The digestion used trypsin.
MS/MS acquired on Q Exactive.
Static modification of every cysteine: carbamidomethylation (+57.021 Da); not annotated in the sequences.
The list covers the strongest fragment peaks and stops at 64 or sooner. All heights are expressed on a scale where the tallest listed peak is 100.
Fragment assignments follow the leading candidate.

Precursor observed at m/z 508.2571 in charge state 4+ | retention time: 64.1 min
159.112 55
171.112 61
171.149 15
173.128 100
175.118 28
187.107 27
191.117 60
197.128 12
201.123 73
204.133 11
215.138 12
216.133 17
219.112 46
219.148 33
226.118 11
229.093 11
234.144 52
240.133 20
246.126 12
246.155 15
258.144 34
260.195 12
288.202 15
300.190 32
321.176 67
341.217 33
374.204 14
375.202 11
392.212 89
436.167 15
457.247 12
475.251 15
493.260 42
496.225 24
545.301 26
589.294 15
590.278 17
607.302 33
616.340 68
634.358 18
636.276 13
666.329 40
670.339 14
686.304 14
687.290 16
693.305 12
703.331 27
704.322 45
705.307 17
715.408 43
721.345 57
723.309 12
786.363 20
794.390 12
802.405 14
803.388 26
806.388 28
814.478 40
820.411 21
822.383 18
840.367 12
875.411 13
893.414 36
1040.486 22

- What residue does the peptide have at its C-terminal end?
  Lysine, symbol K.

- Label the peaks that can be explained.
  y2 +SK at 234.144, y3 +S at 321.176, y4 +A at 392.212, y5 +T at 493.260, y6 +N at 607.302, y7 +N at 721.345, y8 +V at 820.411, b2 +VS at 187.107, b3 +I at 300.190, b7 at 806.388, b8 +S at 893.414, y2-H2O at 216.133, y4-H2O at 374.204, y5-H2O at 475.251, y6-H2O at 589.294, y6-NH3 at 590.278, y7-H2O at 703.331, y7-NH3 at 704.322, y8-H2O at 802.405, y8-NH3 at 803.388, b8-H2O at 875.411, a2 at 159.112, internal VA at 171.112, internal SI-CO at 173.128, internal AF-CO at 191.117, internal SI at 201.123, internal AF at 219.112, internal NN at 229.093, internal SVA-H2O at 240.133, internal SVA at 258.144

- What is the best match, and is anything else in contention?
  {"VSIM[+15.9949]KACSVAFVNNTASSK": "99%"}

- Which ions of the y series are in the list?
  y2, y3, y4, y5, y6, y7 and y8.

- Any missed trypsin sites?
  The enzyme failed to cut after K5, giving a count of 1.

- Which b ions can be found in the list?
  b2, b3, b7 and b8.

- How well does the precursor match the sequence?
  We calculate m/z 508.2566, so the error is +1.0 ppm.